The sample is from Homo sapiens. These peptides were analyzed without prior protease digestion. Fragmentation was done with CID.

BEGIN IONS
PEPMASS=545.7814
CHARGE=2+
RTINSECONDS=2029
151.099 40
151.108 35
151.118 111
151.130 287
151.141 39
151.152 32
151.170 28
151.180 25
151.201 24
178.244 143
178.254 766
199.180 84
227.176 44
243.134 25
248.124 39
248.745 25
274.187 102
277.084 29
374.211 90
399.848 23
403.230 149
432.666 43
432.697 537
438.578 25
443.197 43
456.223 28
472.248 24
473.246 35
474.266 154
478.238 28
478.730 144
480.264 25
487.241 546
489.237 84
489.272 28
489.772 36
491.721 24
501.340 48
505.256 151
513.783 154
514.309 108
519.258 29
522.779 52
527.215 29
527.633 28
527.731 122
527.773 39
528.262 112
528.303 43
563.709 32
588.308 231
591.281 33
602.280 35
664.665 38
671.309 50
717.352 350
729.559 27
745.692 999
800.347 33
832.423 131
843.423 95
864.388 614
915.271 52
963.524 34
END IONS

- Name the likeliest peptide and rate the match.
  LLM[+15.9949]ENAERV
Certainty: confident

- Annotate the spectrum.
  y2 at 274.187; y3 at 403.230; y4 at 474.266; y5 at 588.308; y6 at 717.352; y7 at 864.388; y7++ at 432.697; y8++ at 489.237; b2 at 227.176; b3 at 374.211; b8++ at 487.241; b6-NH3 at 671.309; b7-NH3 at 800.347; b8-H2O++ at 478.238; b8-NH3++ at 478.730; a2 at 199.180; parent-CH4SO++ at 513.783; int(M[+15.9949]E) at 277.084

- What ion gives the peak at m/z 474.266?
  The ion y4 gives the peak at m/z 474.266; it corresponds to the last 4 residues (AERV), charge 1+.

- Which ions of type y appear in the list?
  y2, y3, y4, y5, y6, y7 and y8.